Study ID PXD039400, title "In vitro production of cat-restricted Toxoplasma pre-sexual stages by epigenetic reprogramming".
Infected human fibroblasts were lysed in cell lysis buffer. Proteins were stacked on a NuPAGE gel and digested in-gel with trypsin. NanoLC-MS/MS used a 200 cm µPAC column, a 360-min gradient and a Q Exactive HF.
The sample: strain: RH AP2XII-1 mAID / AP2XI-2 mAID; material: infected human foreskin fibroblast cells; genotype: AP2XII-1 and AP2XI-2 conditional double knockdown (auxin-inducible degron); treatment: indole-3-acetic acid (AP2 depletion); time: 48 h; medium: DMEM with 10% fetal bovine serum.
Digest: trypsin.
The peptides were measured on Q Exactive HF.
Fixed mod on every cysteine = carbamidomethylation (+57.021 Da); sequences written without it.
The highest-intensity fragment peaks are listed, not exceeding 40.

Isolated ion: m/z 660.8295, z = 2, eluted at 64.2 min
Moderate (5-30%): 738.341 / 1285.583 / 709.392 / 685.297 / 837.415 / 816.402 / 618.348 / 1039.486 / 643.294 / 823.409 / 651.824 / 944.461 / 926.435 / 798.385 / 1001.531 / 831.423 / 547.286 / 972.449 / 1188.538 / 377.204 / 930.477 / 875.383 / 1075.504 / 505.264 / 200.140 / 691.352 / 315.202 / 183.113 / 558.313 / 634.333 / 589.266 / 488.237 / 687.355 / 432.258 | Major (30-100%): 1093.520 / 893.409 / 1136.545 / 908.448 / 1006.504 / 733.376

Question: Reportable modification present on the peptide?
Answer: No, none.

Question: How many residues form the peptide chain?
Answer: 11 amino acid residues.

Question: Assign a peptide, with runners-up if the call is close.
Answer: {"QVSLCDLQTEK": "99%"}

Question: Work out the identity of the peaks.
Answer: y3 at 377.204; y4 at 505.264; y5 at 618.348; y6 at 733.376; y7 at 893.409; y8 at 1006.504; y9 at 1093.520; b7 at 816.402; b8 at 944.461; y4-NH3 at 488.237; y7-H2O at 875.383; y9-H2O at 1075.504; b6-H2O at 685.297; b7-H2O at 798.385; b8-H2O at 926.435; a2 at 200.140; p-H2O++ at 651.824